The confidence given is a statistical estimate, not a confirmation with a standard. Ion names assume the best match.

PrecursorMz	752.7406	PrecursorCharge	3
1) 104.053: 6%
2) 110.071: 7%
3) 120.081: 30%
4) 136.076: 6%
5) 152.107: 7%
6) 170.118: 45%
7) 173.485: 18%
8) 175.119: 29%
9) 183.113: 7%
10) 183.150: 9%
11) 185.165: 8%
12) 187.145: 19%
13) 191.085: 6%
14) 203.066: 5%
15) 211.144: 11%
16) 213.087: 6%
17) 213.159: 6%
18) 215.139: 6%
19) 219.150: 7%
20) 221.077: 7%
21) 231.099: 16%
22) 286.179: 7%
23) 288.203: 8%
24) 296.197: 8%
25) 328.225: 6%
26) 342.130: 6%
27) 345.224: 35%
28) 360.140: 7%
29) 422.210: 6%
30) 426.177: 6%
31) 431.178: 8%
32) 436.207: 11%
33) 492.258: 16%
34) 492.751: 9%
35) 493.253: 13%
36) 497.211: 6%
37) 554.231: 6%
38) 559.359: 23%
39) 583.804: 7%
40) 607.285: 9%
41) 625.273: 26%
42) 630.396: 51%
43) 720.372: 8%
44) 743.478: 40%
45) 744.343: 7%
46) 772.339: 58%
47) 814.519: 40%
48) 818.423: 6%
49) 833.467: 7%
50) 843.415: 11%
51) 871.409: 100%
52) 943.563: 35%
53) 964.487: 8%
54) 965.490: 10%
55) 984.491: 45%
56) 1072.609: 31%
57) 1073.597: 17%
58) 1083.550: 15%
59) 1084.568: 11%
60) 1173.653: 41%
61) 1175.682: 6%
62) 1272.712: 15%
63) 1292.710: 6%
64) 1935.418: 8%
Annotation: y1 +R 175.119, y2 +I 288.203, y3 +G 345.224, y4 +K(hib) 559.359, y5 +A 630.396, y6 +I 743.478, y7 +A 814.519, y8 +E 943.563, y9 +E 1072.609, y10 +T 1173.653, y11 +V 1272.712, b4 426.177, b5 +A 497.211, b6 +G 554.231, b7 +A 625.273, b8 +F 772.339, b9 +V 871.409, b9 2+ 436.207, b10 +I 984.491, b10 2+ 492.751, b11 +V 1083.550, b12-H2O 2+ 583.804, a8 744.343, a9 843.415, VI-CO internal 185.165, TE-H2O internal 213.087, VI internal 213.159, TE internal 231.099, AK(hib) internal 286.179, TEE-H2O internal 342.130, TEE internal 360.140, TEEA internal 431.178, imm(H) 110.071, imm(F) 120.081
Likeliest peptide: NSSHAGAFVIVTEEAIAK(hib)GIR [0.90]
Modifications: hydroxyisobutyrylation on K18
Molecular formula: C99H162N28O32
Precursor mass error: +4.0 ppm
Intensity explained: 71%
Cleavages seen: 17 of 20
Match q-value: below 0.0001
Observed mass: 2255.200 Da
Order not shown by the fragments: N1-H4

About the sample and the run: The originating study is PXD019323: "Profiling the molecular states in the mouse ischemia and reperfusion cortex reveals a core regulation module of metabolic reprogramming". The sample material stems from Mus musculus. Peptides were produced with trypsin as the protease. For these measurements the instrument was Q Exactive Plus and fragmentation was done by HCD.